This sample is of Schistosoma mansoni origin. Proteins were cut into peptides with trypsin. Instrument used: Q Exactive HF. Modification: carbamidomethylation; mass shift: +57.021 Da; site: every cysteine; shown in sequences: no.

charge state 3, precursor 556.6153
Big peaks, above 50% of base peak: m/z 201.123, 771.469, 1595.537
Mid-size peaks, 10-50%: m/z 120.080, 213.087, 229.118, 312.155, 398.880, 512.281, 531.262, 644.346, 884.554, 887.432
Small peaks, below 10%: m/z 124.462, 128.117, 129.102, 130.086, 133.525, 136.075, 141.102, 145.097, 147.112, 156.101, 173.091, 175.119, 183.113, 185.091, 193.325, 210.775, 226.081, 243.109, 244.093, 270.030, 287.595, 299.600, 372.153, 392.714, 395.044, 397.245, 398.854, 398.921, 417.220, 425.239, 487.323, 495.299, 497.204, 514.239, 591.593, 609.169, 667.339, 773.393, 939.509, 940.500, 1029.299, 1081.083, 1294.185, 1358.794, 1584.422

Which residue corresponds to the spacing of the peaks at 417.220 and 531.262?
The observed gap, 114.042, agrees with the residue mass of asparagine (N), 114.043.

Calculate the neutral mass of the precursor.
Subtract 1.00728 from the m/z and multiply the result by 3: 1666.824 Da.

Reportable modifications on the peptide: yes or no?
None.

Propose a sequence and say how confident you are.
DLPDVIQNELNNQR (firm, 98%)

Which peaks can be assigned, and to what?
a2: 201.123
internal PDV: 312.155
y4: 531.262
b2: 229.118
y5: 644.346
y7: 887.432
internal LPDV: 425.239
y6: 773.393
internal PDVIQN: 667.339
y3: 417.220
y1: 175.119
y4-NH3: 514.239
internal QNE: 372.153

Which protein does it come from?
phosphoenolpyruvate carboxykinase (GTP) (Q9XYR4), residues 606 to 619; number of other genes with the same peptide: 1.

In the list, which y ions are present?
y1, y3, y4, y5, y6 and y7.

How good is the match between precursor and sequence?
The theoretical value, m/z 556.6164, yields a relative error of -2.0 ppm.

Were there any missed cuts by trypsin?
Zero.